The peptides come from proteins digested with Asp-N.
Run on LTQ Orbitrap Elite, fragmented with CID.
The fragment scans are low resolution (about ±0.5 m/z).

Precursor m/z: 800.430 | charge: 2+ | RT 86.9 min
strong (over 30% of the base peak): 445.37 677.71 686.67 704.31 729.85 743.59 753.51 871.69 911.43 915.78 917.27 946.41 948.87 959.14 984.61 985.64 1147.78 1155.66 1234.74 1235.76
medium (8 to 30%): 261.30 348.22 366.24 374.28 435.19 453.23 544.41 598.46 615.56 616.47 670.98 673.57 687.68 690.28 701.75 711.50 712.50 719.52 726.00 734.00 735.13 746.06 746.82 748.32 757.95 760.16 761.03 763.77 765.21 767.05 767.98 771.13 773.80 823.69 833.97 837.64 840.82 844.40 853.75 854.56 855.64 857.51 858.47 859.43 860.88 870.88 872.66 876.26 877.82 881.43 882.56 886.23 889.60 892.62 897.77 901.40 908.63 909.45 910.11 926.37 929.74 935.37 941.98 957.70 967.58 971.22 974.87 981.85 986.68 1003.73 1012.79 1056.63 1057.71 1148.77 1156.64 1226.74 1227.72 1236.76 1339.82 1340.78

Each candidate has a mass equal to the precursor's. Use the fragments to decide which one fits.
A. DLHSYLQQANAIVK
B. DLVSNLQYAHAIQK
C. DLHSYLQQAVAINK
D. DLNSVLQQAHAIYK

Candidate C: DLHSYLQQAVAINK. The b and y ions that match come to 16 for A, 1 for B, 20 for C and 1 for D.

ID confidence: confident, 99%
Peak assignments:
686.67 → y12++
743.59 → y7
1234.74 → y11
984.61 → y9
1147.78 → y10
1235.76 → y11 isotope
445.37 → y4
871.69 → y8
1155.66 → b10
854.56 → y8-NH3
1056.63 → b9
857.51 → b7
366.24 → b3
598.46 → y6-NH3 or b5-H2O
1226.74 → b11
1156.64 → b10 isotope
872.66 → y8 isotope
1148.77 → y10 isotope
616.47 → b5
1227.72 → b11 isotope
348.22 → b3-H2O
615.56 → y6
855.64 → y8-NH3 isotope
1339.82 → b12
544.41 → y5
261.30 → y2
1057.71 → b9 isotope
374.28 → y3
453.23 → b4
711.50 → b6-H2O
967.58 → b8-H2O